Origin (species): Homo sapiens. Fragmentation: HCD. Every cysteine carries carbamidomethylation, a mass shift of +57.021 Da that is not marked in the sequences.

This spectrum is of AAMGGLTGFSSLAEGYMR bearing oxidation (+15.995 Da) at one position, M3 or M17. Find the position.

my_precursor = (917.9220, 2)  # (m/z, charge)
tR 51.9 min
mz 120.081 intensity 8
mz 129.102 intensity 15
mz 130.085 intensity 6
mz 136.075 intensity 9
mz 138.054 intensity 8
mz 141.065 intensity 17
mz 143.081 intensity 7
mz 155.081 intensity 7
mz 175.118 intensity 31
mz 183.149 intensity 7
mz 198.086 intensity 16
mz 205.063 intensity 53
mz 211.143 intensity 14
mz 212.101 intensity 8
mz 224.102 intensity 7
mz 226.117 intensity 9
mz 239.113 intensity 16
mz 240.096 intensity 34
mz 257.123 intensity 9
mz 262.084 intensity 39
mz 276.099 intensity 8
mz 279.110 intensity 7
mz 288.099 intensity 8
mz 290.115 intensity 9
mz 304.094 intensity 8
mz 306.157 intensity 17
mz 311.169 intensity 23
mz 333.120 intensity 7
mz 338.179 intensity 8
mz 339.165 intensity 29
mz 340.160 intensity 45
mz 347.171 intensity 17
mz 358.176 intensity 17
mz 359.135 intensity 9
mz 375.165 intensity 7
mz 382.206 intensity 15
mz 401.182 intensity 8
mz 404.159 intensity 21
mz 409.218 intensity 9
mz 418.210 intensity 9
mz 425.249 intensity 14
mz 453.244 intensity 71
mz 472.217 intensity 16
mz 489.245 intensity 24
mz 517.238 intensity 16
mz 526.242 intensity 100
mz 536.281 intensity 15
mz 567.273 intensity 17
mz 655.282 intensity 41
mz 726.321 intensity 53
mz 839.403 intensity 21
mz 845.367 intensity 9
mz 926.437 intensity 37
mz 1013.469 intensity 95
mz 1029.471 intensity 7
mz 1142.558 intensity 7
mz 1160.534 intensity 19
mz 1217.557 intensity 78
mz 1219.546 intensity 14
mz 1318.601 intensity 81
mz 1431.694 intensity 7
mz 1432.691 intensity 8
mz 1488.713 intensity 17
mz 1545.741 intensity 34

The modified residue is M3: AAM[+15.9949]GGLTGFSSLAEGYMR. Checked against y4 at 526.242, y9 at 1013.469 and y12 at 1318.601: M3 fits, no fit for M17.

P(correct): 0.99
Assignments:
526.24 y4
1013.47 y9
1318.60 y12
1217.56 y11
453.24 b6-64
205.06 internal M[+15.9949]G
726.32 y6
340.16 b5-64
655.28 y5
262.08 internal M[+15.9949]GG
926.44 y8
1545.74 y15
175.12 y1
489.25 a6
839.40 y7
404.16 b5
1160.53 y10
1488.71 y14
306.16 y2
517.24 b6
136.08 Y immonium
290.12 b3
226.12 b3-64
120.08 F immonium
1432.69 y13 13C
276.10 internal AM[+15.9949]G
333.12 internal AM[+15.9949]GG
143.08 b2
1431.69 y13
375.17 internal M[+15.9949]GGL